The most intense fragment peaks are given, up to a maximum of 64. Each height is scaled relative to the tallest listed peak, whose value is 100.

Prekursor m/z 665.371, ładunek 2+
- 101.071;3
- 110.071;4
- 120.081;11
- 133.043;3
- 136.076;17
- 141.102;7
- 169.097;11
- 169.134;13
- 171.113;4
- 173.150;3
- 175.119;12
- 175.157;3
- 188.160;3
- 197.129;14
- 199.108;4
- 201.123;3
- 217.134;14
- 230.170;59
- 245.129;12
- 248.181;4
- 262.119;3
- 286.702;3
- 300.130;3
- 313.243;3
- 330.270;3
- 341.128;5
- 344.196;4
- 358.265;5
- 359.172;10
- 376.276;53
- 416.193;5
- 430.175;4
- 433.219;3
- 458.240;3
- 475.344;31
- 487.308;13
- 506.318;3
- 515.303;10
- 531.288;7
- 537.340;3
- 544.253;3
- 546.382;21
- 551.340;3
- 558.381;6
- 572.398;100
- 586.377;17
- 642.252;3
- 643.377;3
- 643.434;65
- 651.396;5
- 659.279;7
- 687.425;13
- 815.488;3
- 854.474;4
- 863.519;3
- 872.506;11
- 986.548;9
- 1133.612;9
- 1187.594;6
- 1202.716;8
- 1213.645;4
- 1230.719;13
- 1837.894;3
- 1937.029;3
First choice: VPFNGQDPVK[+229.1629], 99%
Matched intensity: 53%
Cleavages seen: 8 of 9
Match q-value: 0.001
Peak annotations:
376.28  y1
475.34  y2
572.40  y3
687.43  y4
815.49  y5
872.51  y6
986.55  y7
1133.61  y8
197.13  b2
344.20  b3
458.24  b4
358.27  y1-18
1213.65  y9-17
169.13  a2
300.13  int(NGQ)
359.17  int(PFN)
416.19  int(PFNG)
544.25  int(PFNGQ)
659.28  int(PFNGQD)
101.07  immonium Q
120.08  immonium F
230.17  intact tag

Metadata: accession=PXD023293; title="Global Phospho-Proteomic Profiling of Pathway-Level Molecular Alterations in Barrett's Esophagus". The sample under study is from Homo sapiens. Pilot study mapping proteome and phosphoproteome changes in Barrett's esophagus lesions versus paired adjacent normal squamous tissue and biopsies from non-Barrett's patients. Two cohorts of ten biopsies each (discovery, deeply fractionated; validation, shallow) were TMT-multiplexed, with phosphopeptide enrichment. Sample details: material: esophageal biopsy; multiplexed: Barrett's esophagus, paired adjacent normal and non-Barrett's control biopsies. Peptides were produced with trypsin as the protease. Note that the instrument was Q Exactive HF-X. Note that fragments of known charge are reported as if singly charged.